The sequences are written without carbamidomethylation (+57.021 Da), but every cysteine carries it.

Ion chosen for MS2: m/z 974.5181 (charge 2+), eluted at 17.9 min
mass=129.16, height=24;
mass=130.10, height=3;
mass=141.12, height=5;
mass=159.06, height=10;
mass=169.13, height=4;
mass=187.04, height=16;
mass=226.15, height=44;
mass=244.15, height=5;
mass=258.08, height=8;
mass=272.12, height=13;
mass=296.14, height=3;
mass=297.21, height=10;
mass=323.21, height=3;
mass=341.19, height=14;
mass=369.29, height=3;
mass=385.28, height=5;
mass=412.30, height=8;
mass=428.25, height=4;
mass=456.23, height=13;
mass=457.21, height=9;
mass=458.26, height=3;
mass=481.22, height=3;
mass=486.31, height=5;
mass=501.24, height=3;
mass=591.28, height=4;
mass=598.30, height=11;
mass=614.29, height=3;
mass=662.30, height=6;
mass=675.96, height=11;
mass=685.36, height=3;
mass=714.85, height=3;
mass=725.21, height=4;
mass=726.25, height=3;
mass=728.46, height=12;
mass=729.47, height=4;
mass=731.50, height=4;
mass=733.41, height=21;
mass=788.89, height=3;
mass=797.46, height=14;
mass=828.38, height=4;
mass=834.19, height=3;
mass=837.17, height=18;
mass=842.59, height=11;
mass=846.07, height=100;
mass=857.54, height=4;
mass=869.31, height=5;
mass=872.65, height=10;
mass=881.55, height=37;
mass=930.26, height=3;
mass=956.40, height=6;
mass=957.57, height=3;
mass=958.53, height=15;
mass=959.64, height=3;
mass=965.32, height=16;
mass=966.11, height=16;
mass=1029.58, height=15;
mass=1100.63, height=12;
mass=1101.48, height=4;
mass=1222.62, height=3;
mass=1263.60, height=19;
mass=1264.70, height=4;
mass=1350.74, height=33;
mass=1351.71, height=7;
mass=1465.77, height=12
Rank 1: SVAPKN(+0.98)SYAATENKTLPR
Assignment confidence: 99%
Formula: C84H138N24O29; Calculated mass: 1947.0062 Da; Explained intensity: 66%; Bond coverage: 15 of 17; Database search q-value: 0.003; Measured neutral mass: 1947.022 Da; Order not shown by the fragments: S1-V2, P17-R18
Annotation:
ion	m/z
y2	272.12
y3	385.28
y4	486.31
y5	614.29
y6	728.46
y7	857.54
y8	958.53
y9	1029.58
y10	1100.63
y11	1263.60
y12	1350.74
y12²⁺	675.96
y13	1465.77
y13²⁺	733.41
y14²⁺	797.46
y15²⁺	846.07
y16²⁺	881.55
b2	187.04
b3	258.08
b6	598.30
b7	685.36
y15-H2O²⁺	837.17
y16-H2O²⁺	872.65
b2-H2O	169.13
a2	159.06
precursor-H2O²⁺	965.32
y6 isotope	729.47
y8 isotope	959.64
y10 isotope	1101.48
y11 isotope	1264.70
y12 isotope	1351.71

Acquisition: The sample comes from Sus scrofa domesticus. The study asks which proteins in seminal plasma extracellular vesicles relate to sperm motility in boars. Eight Duroc boars were split into high and low sperm motility groups (four each), and vesicle proteomes were compared by label-free LC-MS/MS alongside whole-transcriptome sequencing. The peptides come from proteins digested with trypsin. Precursor fragmentation: HCD. Low-resolution MS/MS; allow 0.5 m/z on fragment masses.